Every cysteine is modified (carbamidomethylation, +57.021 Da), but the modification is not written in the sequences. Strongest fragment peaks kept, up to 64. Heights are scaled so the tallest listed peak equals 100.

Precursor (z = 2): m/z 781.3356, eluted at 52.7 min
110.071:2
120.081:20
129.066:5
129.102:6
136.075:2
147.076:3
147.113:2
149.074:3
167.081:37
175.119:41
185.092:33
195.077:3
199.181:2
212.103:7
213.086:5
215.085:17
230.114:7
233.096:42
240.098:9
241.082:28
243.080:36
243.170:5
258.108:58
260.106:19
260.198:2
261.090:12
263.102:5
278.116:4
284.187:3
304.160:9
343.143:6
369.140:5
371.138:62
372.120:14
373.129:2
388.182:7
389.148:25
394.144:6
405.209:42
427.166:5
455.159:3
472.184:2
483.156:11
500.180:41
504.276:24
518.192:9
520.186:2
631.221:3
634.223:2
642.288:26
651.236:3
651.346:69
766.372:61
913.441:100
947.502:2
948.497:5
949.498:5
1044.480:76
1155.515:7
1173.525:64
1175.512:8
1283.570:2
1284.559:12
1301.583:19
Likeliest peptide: EMQEMFDFVTER
Chance of being right: 0.99
Elemental formula: C67H100N16O23S2
Explained intensity: 80%
Bonds covered: 10 of 11
Protein: 5'-nucleotidase family protein (MXAN_2661, Q1D8Z3)
Organism: Myxococcus xanthus
Order not shown by the fragments: E1-M2
Labelled peaks: y1 (175.119) | y2 (304.160) | y3 (405.209) | y4 (504.276) | y5 (651.346) | y6 (766.372) | y7 (913.441) | y8 (1044.480) | y9 (1173.525) | y10 (1301.583) | b2 (261.090) | b3 (389.148) | b4 (518.192) | y3-NH3 (388.182) | y9-H2O (1155.515) | y10-H2O (1283.570) | y10-NH3 (1284.559) | y10-H2O++ (642.288) | b2-H2O (243.080) | b3-H2O (371.138) | b3-NH3 (372.120) | b4-H2O (500.180) | b5-H2O (631.221) | a2 (233.096) | internal QE-CO (230.114) | internal QE-H2O (240.098) | internal QE (258.108) | internal MQ (260.106) | internal FD (263.102) | internal MFD (394.144) | internal MQEM (520.186) | imm. F (120.081)

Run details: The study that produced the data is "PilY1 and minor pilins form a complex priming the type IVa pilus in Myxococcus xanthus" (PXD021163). Derived from Myxococcus xanthus DK 1622. The sample: strain: DK1622 derivative. Cleavage enzyme: trypsin. The peptides were measured on Q Exactive.